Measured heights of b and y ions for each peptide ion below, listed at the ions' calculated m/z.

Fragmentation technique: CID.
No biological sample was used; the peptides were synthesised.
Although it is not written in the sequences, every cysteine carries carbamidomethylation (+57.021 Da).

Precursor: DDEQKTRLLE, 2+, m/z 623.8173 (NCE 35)
231.061 ... 12 b2
261.145 ... 9 y2
316.192 ... 2 y5^2+
359.156 ... 3 b6^2+
360.104 ... 15 b3
374.229 ... 2 y3
380.240 ... 3 y6^2+
437.207 ... 19 b7^2+
444.269 ... 11 y7^2+
488.162 ... 16 b4
493.749 ... 41 b8^2+
508.790 ... 40 y8^2+
530.330 ... 25 y4
550.291 ... 100 b9^2+
566.304 ... 66 y9^2+
631.377 ... 48 y5
717.305 ... 9 b6
759.472 ... 39 y6
873.406 ... 13 b7
887.531 ... 12 y7
986.490 ... 14 b8
1016.573 ... 2 y8
1099.574 ... 9 b9
1131.600 ... 1 y9

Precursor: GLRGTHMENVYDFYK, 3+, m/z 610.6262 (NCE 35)
192.621 ... 1 b4^2+
229.126 ... 1 y3^2+
243.145 ... 2 b5^2+
286.639 ... 1 y4^2+
310.176 ... 7 y2
311.675 ... 25 b6^2+
327.214 ... 2 b3
368.171 ... 1 y5^2+
377.195 ... 38 b7^2+
384.235 ... 2 b4
417.705 ... 1 y6^2+
441.716 ... 56 b8^2+
457.245 ... 39 y3
485.283 ... 9 b5
498.738 ... 68 b9^2+
539.248 ... 7 y8^2+
548.272 ... 67 b10^2+
572.271 ... 12 y4
604.768 ... 32 y9^2+
622.342 ... 52 b6
629.803 ... 8 b11^2+
673.298 ... 12 y10^2+
687.317 ... 100 b12^2+
735.335 ... 60 y5
752.332 ... 10 y12^2+
753.382 ... 11 b7
760.851 ... 42 b13^2+
830.383 ... 1 y13^2+
834.403 ... 24 y6
842.383 ... 26 b14^2+
882.425 ... 6 b8
948.446 ... 47 y7
996.468 ... 1 b9
1077.489 ... 26 y8
1095.536 ... 2 b10
1208.529 ... 7 y9
1258.600 ... 1 b11
1345.588 ... 1 y10
1373.627 ... 1 b12
1503.657 ... 1 y12
1520.695 ... 1 b13

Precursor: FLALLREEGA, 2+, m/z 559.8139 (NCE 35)
261.160 ... 41 b2
276.119 ... 2 y3
281.135 ... 1 y5^2+
332.197 ... 32 b3
357.737 ... 1 b6^2+
394.219 ... 1 y7^2+
405.162 ... 5 y4
422.258 ... 1 b7^2+
429.738 ... 10 y8^2+
445.281 ... 29 b4
486.280 ... 2 y9^2+
486.779 ... 29 b8^2+
515.290 ... 22 b9^2+
674.347 ... 56 y6
714.466 ... 11 b6
787.431 ... 36 y7
843.509 ... 8 b7
858.468 ... 100 y8
971.552 ... 2 y9
972.551 ... 27 b8
1029.573 ... 1 b9

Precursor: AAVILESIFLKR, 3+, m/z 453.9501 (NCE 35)
208.653 ... 1 y3^2+
242.150 ... 26 b3
282.187 ... 2 y4^2+
338.729 ... 2 y5^2+
355.234 ... 1 b4
382.245 ... 4 y6^2+
416.298 ... 1 y3
468.318 ... 6 b5
503.308 ... 65 y8^2+
559.850 ... 6 y9^2+
563.366 ... 2 y4
593.366 ... 1 b11^2+
597.361 ... 1 b6
609.384 ... 100 y10^2+
644.903 ... 26 y11^2+
676.450 ... 1 y5
684.393 ... 1 b7
763.482 ... 1 y6
797.477 ... 1 b8
892.525 ... 1 y7
944.545 ... 1 b9
1005.609 ... 1 y8
1057.629 ... 1 b10
1118.693 ... 1 y9

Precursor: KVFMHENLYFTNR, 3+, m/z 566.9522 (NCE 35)
175.119 ... 2 y1
228.171 ... 2 b2
269.143 ... 3 y4^2+
289.162 ... 4 y2
322.173 ... 4 b5^2+
350.674 ... 4 y5^2+
375.239 ... 1 b3
386.694 ... 9 b6^2+
390.210 ... 24 y3
407.216 ... 3 y6^2+
443.716 ... 20 b7^2+
464.238 ... 3 y7^2+
500.258 ... 56 b8^2+
506.280 ... 5 b4
528.759 ... 7 y8^2+
537.278 ... 89 y4
581.789 ... 28 b9^2+
597.289 ... 18 y9^2+
643.338 ... 13 b5
655.324 ... 15 b10^2+
662.809 ... 9 y10^2+
700.341 ... 75 y5
705.847 ... 3 b11^2+
736.343 ... 61 y11^2+
762.869 ... 3 b12^2+
772.381 ... 9 b6
785.877 ... 100 y12^2+
813.425 ... 11 y6
886.424 ... 3 b7
927.468 ... 11 y7
999.508 ... 4 b8
1056.511 ... 5 y8
1162.571 ... 1 b9
1193.570 ... 1 y9
1324.610 ... 1 y10

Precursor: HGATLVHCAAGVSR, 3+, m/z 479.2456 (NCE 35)
175.119 ... 3 y1
181.113 ... 1 y3^2+
184.090 ... 1 b4^2+
195.088 ... 7 b2
209.624 ... 1 y4^2+
245.143 ... 2 y5^2+
262.151 ... 4 y2
266.125 ... 3 b3
290.166 ... 1 b6^2+
358.696 ... 41 b7^2+
360.677 ... 11 y7^2+
361.219 ... 11 y3
367.172 ... 16 b4
418.241 ... 24 y4
429.206 ... 100 y8^2+
438.711 ... 61 b8^2+
474.229 ... 1 b9^2+
480.257 ... 1 b5
489.278 ... 35 y5
509.748 ... 13 b10^2+
535.282 ... 5 y10^2+
538.259 ... 10 b11^2+
560.315 ... 62 y6
579.325 ... 70 b6
585.806 ... 8 y11^2+
587.793 ... 6 b12^2+
621.325 ... 23 y12^2+
631.309 ... 3 b13^2+
649.835 ... 86 y13^2+
716.384 ... 10 b7
720.346 ... 77 y7
857.405 ... 14 y8
876.414 ... 1 b8
947.452 ... 1 b9
956.473 ... 2 y9
1018.489 ... 1 b10
1069.557 ... 1 y10
1075.510 ... 1 b11

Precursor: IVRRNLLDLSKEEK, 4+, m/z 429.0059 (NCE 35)
147.113 ... 3 y1
178.436 ... 1 y4^3+
185.134 ... 2 b3^2+
203.103 ... 1 y3^2+
207.447 ... 1 y5^3+
213.160 ... 2 b2
245.141 ... 1 y6^3+
251.501 ... 1 b6^3+
263.185 ... 1 b4^2+
267.150 ... 2 y4^2+
276.155 ... 7 y2
283.484 ... 1 y7^3+
289.196 ... 1 b7^3+
310.666 ... 3 y5^2+
320.206 ... 2 b5^2+
327.538 ... 2 b8^3+
358.873 ... 3 y9^3+
365.233 ... 1 b9^3+
367.208 ... 47 y6^2+
369.261 ... 1 b3
376.748 ... 2 b6^2+
394.244 ... 1 b10^3+
405.198 ... 4 y3
433.290 ... 1 b7^2+
436.942 ... 1 b11^3+
490.804 ... 100 b8^2+
522.970 ... 7 b13^3+
525.362 ... 1 b4
533.293 ... 11 y4
537.806 ... 1 y9^2+
547.346 ... 21 b9^2+
590.862 ... 16 b10^2+
594.827 ... 1 y10^2+
620.325 ... 7 y5
639.405 ... 1 b5
654.909 ... 8 b11^2+
719.430 ... 1 b12^2+
733.409 ... 1 y6
752.489 ... 1 b6
783.952 ... 1 b13^2+
800.462 ... 1 y13^2+
848.436 ... 1 y7
865.573 ... 1 b7
961.520 ... 1 y8
980.600 ... 1 b8

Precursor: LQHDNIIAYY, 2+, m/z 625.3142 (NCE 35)
182.081 ... 3 y1
242.150 ... 1 b2
304.643 ... 1 b5^2+
345.145 ... 54 y2
361.185 ... 1 b6^2+
379.209 ... 1 b3
416.182 ... 16 y3
453.246 ... 8 b8^2+
494.236 ... 1 b4
529.266 ... 12 y4
534.777 ... 100 b9^2+
608.279 ... 3 b5
642.350 ... 1 y5
721.363 ... 21 b6
756.393 ... 1 y6
834.447 ... 54 b7
871.420 ... 1 y7
905.484 ... 79 b8
1008.479 ... 1 y8
1068.547 ... 22 b9

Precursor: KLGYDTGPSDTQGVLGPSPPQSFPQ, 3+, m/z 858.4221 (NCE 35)
242.186 ... 1 b2
244.129 ... 27 y2
289.153 ... 2 b5^2+
299.208 ... 1 b3
368.187 ... 1 b7^2+
391.198 ... 7 y3
460.230 ... 4 b9^2+
462.271 ... 6 b4
478.230 ... 5 y4
568.267 ... 7 b11^2+
577.298 ... 12 b5
606.288 ... 20 y5
632.296 ... 16 b12^2+
678.346 ... 18 b6
703.341 ... 10 y6
710.341 ... 39 b14^2+
735.367 ... 28 b7
766.883 ... 100 b15^2+
795.394 ... 79 b16^2+
800.394 ... 60 y7
832.420 ... 23 b8
843.920 ... 20 b17^2+
887.426 ... 33 y8
887.436 ... 33 b18^2+
919.452 ... 8 b9
984.479 ... 73 y9
984.489 ... 73 b20^2+
1034.479 ... 13 b10
1041.500 ... 90 y10
1048.518 ... 33 b21^2+
1092.034 ... 32 b22^2+
1135.527 ... 15 b11
1154.584 ... 41 y11
1214.095 ... 10 b24^2+
1253.652 ... 9 y12
1263.585 ... 3 b12
1310.674 ... 8 y13
1320.607 ... 3 b13
1419.675 ... 4 b14
1532.759 ... 3 b15
1539.780 ... 1 y15
1589.781 ... 5 b16
1773.865 ... 2 b18

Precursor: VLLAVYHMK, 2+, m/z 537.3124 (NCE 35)
213.160 ... 29 b2
278.153 ... 9 y2
326.244 ... 17 b3
339.176 ... 1 y5^2+
374.694 ... 1 y6^2+
397.281 ... 13 b4
398.739 ... 1 b7^2+
415.212 ... 8 y3
431.236 ... 59 y7^2+
464.260 ... 1 b8^2+
487.778 ... 22 y8^2+
496.349 ... 13 b5
578.276 ... 36 y4
659.413 ... 4 b6
677.344 ... 45 y5
748.381 ... 68 y6
796.472 ... 11 b7
861.465 ... 100 y7
927.512 ... 7 b8
974.549 ... 3 y8